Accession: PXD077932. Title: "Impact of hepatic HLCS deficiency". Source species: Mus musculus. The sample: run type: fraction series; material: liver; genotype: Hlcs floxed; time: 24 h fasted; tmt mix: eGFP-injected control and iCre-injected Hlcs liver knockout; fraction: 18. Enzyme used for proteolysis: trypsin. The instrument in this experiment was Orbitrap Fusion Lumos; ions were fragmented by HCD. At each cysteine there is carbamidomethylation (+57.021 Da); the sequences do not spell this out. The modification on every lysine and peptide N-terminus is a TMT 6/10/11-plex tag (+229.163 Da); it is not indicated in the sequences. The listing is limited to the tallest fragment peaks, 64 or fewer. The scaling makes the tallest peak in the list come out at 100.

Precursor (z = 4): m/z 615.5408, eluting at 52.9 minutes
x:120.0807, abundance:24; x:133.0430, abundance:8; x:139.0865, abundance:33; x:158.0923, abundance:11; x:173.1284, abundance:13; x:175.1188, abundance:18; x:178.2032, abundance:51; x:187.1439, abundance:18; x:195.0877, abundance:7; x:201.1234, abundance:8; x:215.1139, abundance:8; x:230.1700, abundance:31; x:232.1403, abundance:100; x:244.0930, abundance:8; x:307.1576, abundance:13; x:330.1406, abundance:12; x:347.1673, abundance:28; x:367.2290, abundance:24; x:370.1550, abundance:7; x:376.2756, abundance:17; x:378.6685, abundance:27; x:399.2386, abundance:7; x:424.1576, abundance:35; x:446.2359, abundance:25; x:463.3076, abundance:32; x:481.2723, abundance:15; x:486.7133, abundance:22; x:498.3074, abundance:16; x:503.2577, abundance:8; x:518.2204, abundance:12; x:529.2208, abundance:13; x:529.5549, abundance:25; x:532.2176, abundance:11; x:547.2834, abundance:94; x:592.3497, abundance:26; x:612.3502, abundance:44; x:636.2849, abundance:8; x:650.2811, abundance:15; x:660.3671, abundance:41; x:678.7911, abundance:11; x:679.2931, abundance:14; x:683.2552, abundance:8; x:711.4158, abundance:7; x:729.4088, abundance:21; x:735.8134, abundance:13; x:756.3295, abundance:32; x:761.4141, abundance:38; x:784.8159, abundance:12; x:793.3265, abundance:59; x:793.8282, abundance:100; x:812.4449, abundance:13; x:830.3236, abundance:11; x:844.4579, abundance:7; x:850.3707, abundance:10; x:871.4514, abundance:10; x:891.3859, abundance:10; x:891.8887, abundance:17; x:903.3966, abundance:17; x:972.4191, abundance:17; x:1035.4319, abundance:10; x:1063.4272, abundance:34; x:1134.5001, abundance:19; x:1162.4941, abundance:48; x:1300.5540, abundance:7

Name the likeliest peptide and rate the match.
HNCDFCVHGNDITLTVDGR (99%)

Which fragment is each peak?
y2 at 232.1403, b11^2+i at 793.8282, y5 at 547.2834, b11^2 at 793.3265, b7 at 1162.4941, y6 at 660.3671, y7 at 761.4141, int. HGND at 424.1576, b6 at 1063.4272, b4 at 756.3295, tag ion at 230.1700, y3 at 347.1673, b4^2 at 378.6685, y4 at 446.2359, b11^3+i at 529.5549, F immonium at 120.0807, b1 at 367.2290, b18-NH3^2 at 1134.5001, y1 at 175.1188, b5 at 903.3966, b13-H2O^2+i at 891.8887, b2 at 481.2723, b8^2 at 650.2811, b9^2+i at 679.2931, b11^3 at 529.2208, int. TV-CO at 173.1284, b10^2 at 735.8134, b11-NH3^2 at 784.8159, y3-NH3 at 330.1406, y1-NH3 at 158.0923, b6^2 at 532.2176, b9^2 at 678.7911, b13-H2O^2 at 891.3859, a6 at 1035.4319, y2-NH3 at 215.1139, int. TV at 201.1234, C(cam) immonium at 133.0430, int. HG at 195.0877, b4-NH3^2 at 370.1550

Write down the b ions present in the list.
b1, b2, b4, b5, b6, b7, b8, b9, b10 and b11.